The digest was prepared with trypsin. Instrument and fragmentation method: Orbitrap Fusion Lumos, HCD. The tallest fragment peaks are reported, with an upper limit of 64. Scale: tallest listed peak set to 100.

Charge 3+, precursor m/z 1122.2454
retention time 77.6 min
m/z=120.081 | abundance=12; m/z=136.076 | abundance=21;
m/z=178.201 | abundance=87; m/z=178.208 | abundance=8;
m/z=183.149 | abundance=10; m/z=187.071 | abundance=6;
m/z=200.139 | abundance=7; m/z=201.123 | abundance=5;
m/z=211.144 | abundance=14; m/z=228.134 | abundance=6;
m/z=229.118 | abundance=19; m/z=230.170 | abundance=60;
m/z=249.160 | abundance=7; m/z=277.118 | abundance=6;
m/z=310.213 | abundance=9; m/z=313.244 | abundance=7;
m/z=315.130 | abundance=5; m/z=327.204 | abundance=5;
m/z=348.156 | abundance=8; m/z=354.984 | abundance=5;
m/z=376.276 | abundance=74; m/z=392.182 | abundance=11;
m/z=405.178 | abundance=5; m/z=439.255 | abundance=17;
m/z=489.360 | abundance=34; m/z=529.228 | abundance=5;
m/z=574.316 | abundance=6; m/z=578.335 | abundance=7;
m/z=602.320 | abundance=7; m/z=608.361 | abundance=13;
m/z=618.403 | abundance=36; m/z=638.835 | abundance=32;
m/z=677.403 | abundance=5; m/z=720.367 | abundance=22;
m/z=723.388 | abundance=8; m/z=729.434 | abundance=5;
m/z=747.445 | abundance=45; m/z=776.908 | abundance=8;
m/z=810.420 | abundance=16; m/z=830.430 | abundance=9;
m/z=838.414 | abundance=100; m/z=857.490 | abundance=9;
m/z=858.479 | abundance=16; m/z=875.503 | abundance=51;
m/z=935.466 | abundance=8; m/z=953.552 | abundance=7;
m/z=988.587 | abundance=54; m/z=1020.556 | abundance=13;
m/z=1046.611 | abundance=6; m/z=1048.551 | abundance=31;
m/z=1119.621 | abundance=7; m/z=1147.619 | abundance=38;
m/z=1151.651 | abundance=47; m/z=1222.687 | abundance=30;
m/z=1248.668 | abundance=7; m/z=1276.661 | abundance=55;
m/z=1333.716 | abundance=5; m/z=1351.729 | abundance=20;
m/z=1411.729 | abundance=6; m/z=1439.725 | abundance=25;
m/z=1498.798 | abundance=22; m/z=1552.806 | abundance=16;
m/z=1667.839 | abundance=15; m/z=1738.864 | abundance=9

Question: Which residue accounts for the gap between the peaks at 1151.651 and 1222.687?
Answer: Spacing 71.036 -> alanine (A), residue mass 71.037.

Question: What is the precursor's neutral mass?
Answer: 3363.714 Da, from (m/z − 1.00728) × 3.

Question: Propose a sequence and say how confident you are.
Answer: DDSYK[+229.1629]PIVEYIDAQFEAYLQEELK[+229.1629] (99%)

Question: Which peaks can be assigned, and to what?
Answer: 120.081 (imm(F)) | 136.076 (imm(Y)) | 183.149 (PI-CO internal) | 187.071 (DA internal) | 201.123 (VE-CO internal) | 211.144 (PI internal) | 229.118 (VE internal) | 230.170 (tag ion) | 277.118 (FE internal) | 310.213 (PIV internal) | 315.130 (DAQ internal) | 348.156 (FEA internal) | 376.276 (y1) | 392.182 (VEY internal) | 405.178 (QFE internal) | 439.255 (PIVE internal) | 489.360 (y2) | 574.316 (b8^2) | 602.320 (PIVEY internal) | 608.361 (SYK[+229.1629] internal) | 618.403 (y3) | 638.835 (b9^2) | 720.367 (b10^2) | 723.388 (DSYK[+229.1629] internal) | 729.434 (y4-H2O) | 747.445 (y4) | 776.908 (b11^2) | 810.420 (a5) | 838.414 (b5) | 857.490 (y5-H2O) | 858.479 (y5-NH3) | 875.503 (y5) | 935.466 (b6) | 988.587 (y6) | 1020.556 (a7) | 1048.551 (b7) | 1119.621 (a8) | 1147.619 (b8) | 1151.651 (y7) | 1222.687 (y8) | 1248.668 (a9) | 1276.661 (b9) | 1333.716 (y9-H2O) | 1351.729 (y9) | 1411.729 (a10) | 1439.725 (b10) | 1498.798 (y10) | 1552.806 (b11) | 1667.839 (b12) | 1738.864 (b13)